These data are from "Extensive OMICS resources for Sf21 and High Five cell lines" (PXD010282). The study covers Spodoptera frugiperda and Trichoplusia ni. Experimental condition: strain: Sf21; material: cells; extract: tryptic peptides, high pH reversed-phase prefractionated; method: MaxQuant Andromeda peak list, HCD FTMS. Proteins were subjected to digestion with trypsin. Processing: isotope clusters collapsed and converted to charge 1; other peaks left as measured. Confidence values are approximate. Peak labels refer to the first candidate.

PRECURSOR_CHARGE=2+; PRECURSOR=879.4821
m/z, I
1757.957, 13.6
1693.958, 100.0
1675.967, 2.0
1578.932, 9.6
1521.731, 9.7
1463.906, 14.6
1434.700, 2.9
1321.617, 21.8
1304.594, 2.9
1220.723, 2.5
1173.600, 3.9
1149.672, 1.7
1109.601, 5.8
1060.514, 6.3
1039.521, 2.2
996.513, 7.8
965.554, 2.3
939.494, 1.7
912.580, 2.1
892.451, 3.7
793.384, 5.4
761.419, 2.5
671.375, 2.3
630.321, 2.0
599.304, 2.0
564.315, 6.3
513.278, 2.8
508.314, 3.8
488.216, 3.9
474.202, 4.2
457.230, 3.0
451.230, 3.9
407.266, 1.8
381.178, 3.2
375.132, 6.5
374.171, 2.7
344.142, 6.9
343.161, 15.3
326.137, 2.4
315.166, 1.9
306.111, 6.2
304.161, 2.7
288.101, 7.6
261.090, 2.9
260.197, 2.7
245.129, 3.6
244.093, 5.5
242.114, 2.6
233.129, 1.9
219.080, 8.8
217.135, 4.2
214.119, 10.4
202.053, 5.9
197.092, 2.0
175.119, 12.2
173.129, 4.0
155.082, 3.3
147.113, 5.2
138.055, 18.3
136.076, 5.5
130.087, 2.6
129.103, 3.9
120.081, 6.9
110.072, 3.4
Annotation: 175.119 (y1), 326.137 (b3-H2O), 344.142 (b3), 457.230 (b4), 513.278 (y5-CH4SO), 599.304 (b6), 1463.906 (y14-CH4SO), 1578.932 (y15-CH4SO), 1757.957 (precursor)
What it could be:
- DDLIAALTIVRPSAM[Oxidation]R (90%)
PTMs: oxidation on M15 | Precursor mass error: -0.5 ppm | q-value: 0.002 | Protein: Ribosome biogenesis protein SPATA5 (LOC118281689, A0A9R0DKE1) | Location: 456-471 | Species: Spodoptera frugiperda | Observed mass: 1756.950 Da | Order not fixed by the main ion series: D1-L3, L7-M15